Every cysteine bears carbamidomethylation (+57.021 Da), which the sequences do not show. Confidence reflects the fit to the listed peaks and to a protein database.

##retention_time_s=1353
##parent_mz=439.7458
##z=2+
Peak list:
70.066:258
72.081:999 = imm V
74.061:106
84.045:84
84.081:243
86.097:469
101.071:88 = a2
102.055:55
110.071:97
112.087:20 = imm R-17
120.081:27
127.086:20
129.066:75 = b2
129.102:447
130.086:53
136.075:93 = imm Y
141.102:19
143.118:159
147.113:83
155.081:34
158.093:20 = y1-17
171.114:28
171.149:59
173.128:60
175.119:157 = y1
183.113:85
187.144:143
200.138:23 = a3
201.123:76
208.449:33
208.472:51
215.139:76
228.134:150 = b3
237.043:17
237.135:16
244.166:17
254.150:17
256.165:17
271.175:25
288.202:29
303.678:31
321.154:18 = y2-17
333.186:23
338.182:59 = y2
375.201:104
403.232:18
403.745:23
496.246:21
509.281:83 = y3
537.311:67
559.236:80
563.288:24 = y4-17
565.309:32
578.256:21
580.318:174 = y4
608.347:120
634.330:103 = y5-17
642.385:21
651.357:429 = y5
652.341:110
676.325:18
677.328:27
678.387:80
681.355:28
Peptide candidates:
- AGVAAK(carb)YR - 0.90
Calculated monoisotopic mass: 877.4770 Da
Error: +0.1 ppm
Intensity explained: 40%
Backbone bonds with an ion: 6 of 7
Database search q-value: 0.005
Measured neutral mass: 877.477 Da

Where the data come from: The sample was prepared from Burkholderia sp. H5.7(2011). The sample: strain: SRS-46; genome: SAMN08567954; material: cells; treatment: uranyl nitrate; dose: 1000 µM uranium; time: 1 day; medium: 4 M medium with 0.04% yeast extract. Enzyme used for proteolysis: trypsin. The measurements were made on Q Exactive.